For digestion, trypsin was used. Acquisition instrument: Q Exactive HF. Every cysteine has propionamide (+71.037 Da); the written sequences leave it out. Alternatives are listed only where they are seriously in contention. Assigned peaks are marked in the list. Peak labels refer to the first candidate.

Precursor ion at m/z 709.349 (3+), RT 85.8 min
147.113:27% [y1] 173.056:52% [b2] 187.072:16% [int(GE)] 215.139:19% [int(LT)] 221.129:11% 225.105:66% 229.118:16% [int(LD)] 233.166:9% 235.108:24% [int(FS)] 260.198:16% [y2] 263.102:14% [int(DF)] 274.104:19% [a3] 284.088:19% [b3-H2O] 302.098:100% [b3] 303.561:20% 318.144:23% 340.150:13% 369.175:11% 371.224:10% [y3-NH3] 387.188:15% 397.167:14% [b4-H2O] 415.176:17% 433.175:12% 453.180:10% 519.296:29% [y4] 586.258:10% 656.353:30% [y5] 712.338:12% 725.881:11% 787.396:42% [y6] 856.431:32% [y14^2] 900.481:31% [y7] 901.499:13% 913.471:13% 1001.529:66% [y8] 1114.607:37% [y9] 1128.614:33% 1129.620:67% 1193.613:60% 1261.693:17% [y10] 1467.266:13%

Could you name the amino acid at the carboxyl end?
Lysine, symbol K.

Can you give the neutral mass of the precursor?
It is 2125.025 Da, since (m/z − 1.00728) × 3 gives that value.

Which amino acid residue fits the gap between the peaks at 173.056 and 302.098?
A difference of 129.042 is observed; it matches glutamate (E), residue mass 129.043.

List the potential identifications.
N(deam)GELDFSTFLTIMHMQIK, 98%

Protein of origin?
Calmodulin-like protein 4 (CALML4, Q3T0E8), residues 61 to 78.

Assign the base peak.
Peak m/z 302.098 -> b3: the first 3 residues (NGE), charge 1+.

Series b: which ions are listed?
b2 and b3.